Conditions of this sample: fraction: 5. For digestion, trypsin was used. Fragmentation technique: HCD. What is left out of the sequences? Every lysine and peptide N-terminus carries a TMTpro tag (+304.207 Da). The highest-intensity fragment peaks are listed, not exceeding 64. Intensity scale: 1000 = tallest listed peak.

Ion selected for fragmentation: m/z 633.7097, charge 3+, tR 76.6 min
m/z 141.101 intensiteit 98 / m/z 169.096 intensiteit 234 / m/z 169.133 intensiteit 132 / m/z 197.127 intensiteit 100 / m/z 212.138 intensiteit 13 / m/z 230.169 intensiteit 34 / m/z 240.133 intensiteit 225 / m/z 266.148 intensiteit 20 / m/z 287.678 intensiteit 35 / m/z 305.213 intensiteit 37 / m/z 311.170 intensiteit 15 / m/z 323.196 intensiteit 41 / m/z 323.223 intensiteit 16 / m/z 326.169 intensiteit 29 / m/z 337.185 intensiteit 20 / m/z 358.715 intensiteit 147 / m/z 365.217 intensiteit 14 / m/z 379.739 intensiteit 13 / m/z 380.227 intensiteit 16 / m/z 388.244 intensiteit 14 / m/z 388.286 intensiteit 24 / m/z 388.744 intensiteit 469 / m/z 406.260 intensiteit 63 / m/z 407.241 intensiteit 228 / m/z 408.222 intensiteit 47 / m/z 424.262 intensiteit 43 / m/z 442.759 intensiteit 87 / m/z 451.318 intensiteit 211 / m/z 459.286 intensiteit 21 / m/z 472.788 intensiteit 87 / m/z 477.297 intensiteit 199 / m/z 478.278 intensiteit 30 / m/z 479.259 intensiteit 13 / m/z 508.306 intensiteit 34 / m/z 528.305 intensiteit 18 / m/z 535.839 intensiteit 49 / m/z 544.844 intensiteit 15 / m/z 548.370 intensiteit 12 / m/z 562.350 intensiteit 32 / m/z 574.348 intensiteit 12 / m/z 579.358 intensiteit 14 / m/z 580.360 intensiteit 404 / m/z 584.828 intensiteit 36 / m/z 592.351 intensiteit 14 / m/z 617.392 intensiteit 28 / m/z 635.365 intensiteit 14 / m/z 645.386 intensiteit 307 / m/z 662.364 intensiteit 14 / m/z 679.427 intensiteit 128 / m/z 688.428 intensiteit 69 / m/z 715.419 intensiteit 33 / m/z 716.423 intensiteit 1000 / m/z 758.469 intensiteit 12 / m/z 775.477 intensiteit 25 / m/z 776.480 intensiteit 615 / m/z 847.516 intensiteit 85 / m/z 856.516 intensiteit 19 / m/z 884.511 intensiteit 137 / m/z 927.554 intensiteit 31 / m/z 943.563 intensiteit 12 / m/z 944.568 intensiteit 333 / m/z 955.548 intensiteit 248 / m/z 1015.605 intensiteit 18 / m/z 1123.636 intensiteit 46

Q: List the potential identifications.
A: TAPAAPAAPAPVEK (confident, 99%)

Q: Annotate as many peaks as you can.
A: b5 at 716.42, y4 at 776.48, y4 2+ at 388.74, y2 at 580.36, y6 at 944.57, b4 at 645.39, b8 at 955.55, internal AP at 169.10, internal APA at 240.13, y1 at 451.32, b2 at 477.30, b7 at 884.51, internal PV-CO at 169.13, y3 at 679.43, internal PV at 197.13, internal AP-CO at 141.10, y6 2+ at 472.79, y5 at 847.52, a5 at 688.43, b1 at 406.26, internal PAAPA at 408.22, b10 at 1123.64, y5 2+ at 424.26, cleaved tag at 305.21, y7 2+ at 508.31, y2-H2O at 562.35, a8 at 927.55, internal PVE at 326.17, a4 at 617.39, b2-H2O at 459.29, internal PAP at 266.15, internal PAAP at 337.19, a7 at 856.52, y7 at 1015.61, y4-NH3 2+ at 380.23, internal APAA at 311.17, y9 2+ at 592.35, internal PAPV at 365.22, internal PAAPAA at 479.26, y4-H2O 2+ at 379.74, b3 at 574.35, y4-H2O at 758.47

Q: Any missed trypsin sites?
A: Zero missed sites.